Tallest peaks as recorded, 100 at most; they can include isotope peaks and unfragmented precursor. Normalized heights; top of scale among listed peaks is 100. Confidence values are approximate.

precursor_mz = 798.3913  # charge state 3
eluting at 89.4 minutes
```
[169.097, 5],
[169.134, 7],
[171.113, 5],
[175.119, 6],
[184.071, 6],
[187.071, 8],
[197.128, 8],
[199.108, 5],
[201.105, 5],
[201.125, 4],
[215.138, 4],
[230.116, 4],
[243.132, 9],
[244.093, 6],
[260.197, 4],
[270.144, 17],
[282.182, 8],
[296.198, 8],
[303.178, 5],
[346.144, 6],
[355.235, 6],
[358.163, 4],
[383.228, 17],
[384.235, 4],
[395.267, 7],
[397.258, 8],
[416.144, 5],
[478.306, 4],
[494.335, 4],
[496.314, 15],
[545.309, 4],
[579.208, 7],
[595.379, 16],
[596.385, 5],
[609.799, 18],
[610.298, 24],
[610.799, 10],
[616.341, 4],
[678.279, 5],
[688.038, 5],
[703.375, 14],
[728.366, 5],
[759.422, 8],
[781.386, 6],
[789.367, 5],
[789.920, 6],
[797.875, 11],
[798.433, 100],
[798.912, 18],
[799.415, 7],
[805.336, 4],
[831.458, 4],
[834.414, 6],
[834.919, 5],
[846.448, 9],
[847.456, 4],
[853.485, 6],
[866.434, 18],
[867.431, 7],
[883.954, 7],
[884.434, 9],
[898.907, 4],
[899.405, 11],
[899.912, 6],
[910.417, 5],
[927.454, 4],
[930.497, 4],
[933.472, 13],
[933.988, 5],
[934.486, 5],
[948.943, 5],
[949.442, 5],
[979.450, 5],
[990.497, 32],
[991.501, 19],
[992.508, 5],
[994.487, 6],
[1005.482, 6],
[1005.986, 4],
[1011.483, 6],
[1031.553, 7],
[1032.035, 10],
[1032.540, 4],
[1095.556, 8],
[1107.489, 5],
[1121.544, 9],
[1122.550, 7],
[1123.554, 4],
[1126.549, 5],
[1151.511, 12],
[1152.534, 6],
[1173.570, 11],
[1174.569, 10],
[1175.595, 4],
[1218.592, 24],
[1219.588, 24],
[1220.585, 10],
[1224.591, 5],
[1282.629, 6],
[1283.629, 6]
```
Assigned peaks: [(175.119, "y1"), (303.178, "y2"), (545.309, "y4"), (616.341, "y5"), (703.375, "y6"), (866.434, "y7"), (994.487, "y8"), (1095.556, "y9"), (1224.591, "y10"), (243.132, "b2"), (728.366, "b7"), (927.454, "b9"), (910.417, "b9-NH3"), (1152.534, "b11-NH3"), (215.138, "a2"), (867.431, "y7 M+1")]
Candidate: LEQASQAQAELETQYSALEQR
Chance of being right: 99%
Competing matches: -
Molecular formula: C100H161N29O39
Monoisotopic mass: 2392.1506 Da
Precursor error: +0.6 ppm
Intensity explained: 12%
Cleavages seen: 12 of 20
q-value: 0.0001
Residues the ladder does not order: L1-E2, Q3-A7, Q8-A9, E10-L11, L18-E19

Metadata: The biological material was derived from Cricetulus griseus. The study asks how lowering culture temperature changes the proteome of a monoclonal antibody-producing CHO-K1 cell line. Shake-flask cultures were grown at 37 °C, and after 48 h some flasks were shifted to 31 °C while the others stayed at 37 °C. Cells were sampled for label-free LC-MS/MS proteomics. Conditions of this sample: strain: CHO-K1 (monoclonal antibody producing); material: cells; medium: SFM-II; treatment: temperature shift to 31 °C. Digestion: trypsin. Data were collected with HCD fragmentation on Orbitrap Eclipse.